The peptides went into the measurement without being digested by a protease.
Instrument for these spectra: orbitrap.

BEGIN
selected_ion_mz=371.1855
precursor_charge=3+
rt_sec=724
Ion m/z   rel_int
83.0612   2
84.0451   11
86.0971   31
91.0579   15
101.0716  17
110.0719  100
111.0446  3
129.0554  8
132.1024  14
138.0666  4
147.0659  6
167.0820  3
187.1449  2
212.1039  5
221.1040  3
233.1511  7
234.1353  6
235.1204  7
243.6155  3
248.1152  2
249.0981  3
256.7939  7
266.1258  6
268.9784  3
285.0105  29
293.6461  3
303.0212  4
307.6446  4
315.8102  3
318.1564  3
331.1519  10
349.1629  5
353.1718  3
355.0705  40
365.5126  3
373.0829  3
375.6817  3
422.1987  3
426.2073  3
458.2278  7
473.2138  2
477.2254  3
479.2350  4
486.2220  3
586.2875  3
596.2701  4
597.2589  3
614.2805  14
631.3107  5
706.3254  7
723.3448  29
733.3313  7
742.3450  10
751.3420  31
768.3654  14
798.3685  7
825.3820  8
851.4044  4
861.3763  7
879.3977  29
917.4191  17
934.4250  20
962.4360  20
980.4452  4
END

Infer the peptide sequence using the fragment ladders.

Precursor at m/z 371.1855 and 3+, hence neutral mass 1110.535 Da.

The b-ion series, read from the N-terminus, with a start of 1.007 (one proton):
b2 235.1204: +234.1131 = a gap (could be A + Y, or F + S, or H + P, in either order)
b3 349.1629: +114.0425 = N
b4 486.2220: +137.0591 = H
b5 614.2805: +128.0585 = Q
b6 751.3420: +137.0615 = H
b7 879.3977: +128.0557 = Q
b8 980.4452: +101.0475 = T
Remaining mass between the last b ion and MH+ - H2O: 113.09 = L/I

These singly charged ions give only part of the sequence: <gap 234.1131>NHQHQTL. L = Leu or Ile.

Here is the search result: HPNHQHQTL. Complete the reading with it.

234.1131: HP, 234.112 by calculation
The peptide's calculated mass is 1110.532 Da.

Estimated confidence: very high, 99%
Labelled peaks:
imm H: 110.07
imm L/I: 86.10
b6: 751.34
b7: 879.40
a6: 723.34
b8-18: 962.44
imm Q: 101.07
y1: 132.10
b5: 614.28
imm Q-17: 84.05
internal-PNHQHQ: 742.35
b3-18: 331.15
a4: 458.23
b2: 235.12
y2: 233.15
b6-18: 733.33
internal-HQ: 266.13
b3: 349.16
internal-PN: 212.10
b5^2+: 307.64
b5-18: 596.27
b8: 980.45
a7: 851.40
y8-17^2+: 479.24
internal-PNHQ: 477.23
b4: 486.22
precursor-17^3+: 365.51
b5-17: 597.26
a5: 586.29
b4^2+: 243.62